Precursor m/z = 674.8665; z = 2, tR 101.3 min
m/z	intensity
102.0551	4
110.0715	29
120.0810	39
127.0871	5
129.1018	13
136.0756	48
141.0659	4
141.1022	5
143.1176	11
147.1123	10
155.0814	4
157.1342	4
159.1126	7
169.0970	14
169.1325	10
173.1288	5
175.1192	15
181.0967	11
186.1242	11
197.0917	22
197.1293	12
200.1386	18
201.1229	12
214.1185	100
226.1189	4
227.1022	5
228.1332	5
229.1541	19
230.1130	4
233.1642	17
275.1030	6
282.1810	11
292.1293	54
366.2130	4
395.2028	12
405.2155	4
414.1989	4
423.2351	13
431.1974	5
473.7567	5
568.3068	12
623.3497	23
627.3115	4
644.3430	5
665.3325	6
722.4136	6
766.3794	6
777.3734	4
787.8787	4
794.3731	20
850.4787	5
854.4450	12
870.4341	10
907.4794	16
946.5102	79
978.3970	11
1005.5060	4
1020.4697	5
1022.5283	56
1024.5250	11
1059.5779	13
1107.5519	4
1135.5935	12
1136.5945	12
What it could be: {"VNIN(deam)GGAVSLGHPI": "very high, 99%"}
Formula: C59H97N17O19
Precursor error: +2.8 ppm
Share of listed intensity explained: 38%
Cleavages seen: 8 of 13
Protein: Acetyl-CoA acetyltransferase, mitochondrial (ACAT1, P24752)
Protein positions: 374-387
Matched peaks: b_2 = 214.1185 | y_11 = 1022.5283 | H immonium = 110.0715 | y_6 = 623.3497 | b_2-NH3 = 197.0917 | y_2 = 229.1541 | y_4 = 423.2351 | y_12^2 = 568.3068 | y_12+i = 1136.5945 | y_12 = 1135.5935 | int SLGH = 395.2028 | a_2 = 186.1242 | y_7 = 722.4136 | int GAV = 228.1332 | y_9 = 850.4787 | y_11-NH3 = 1005.5060 | y_3 = 366.2130 | b_7 = 627.3115

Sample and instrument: Derived from Homo sapiens. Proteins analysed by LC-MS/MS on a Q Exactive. Experimental condition: method: Q Exactive, LC-MS/MS. Fragmentation was carried out by HCD.